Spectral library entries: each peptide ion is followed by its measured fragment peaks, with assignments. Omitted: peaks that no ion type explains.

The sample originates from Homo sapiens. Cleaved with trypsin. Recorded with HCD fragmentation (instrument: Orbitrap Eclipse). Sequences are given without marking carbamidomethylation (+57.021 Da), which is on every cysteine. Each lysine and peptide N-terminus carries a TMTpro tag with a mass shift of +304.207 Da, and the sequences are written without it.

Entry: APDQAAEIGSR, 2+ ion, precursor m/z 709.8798
157.11   1% [y(1)-H2O+]
158.09   5% [y(1)-NH3+]
175.12   17% [y(1)+]
200.10   2% [int. QA]
201.09   4% [int. AE]
213.09   3% [int. PD]
245.12   4% [y(2)-NH3+]
262.15   3% [y(2)+]
272.12   2% [int. AAE]
302.14   8% [y(3)-NH3+]
305.21   16% [cleaved tag]
319.17   8% [y(3)+]
341.14   15% [int. PDQ]
348.26   32% [a(1)+]
376.25   75% [b(1)+]
385.21   2% [int. AAEI]
400.18   2% [int. QAAE]
412.18   9% [int. PDQA]
415.23   8% [y(4)-NH3+]
432.25   44% [y(4)+]
473.30   1% [b(2)+]
483.22   9% [int. PDQAA]
522.26   1% [y(10)++]
561.30   5% [y(5)+]
588.33   20% [b(3)+]
612.26   15% [int. PDQAAE]
632.33   8% [y(6)+]
700.87   6% [p-H2O++]
701.37   2% [p-NH3++]
703.37   9% [y(7)+]
716.39   9% [b(4)+]
759.43   2% [a(5)+]
787.42   10% [b(5)+]
813.42   11% [y(8)-H2O+]
814.40   13% [y(8)-NH3+]
831.43   100% [y(8)+]
858.46   9% [b(6)+]
928.45   1% [y(9)-H2O+]
929.43   5% [y(9)-NH3+]
946.46   8% [y(9)+]
959.51   1% [a(7)+]
987.50   20% [b(7)+]
1025.50   2% [y(10)-H2O+]
1026.48   5% [y(10)-NH3+]
1043.51   88% [y(10)+]
1100.59   3% [b(8)+]
Match confidence: 0.99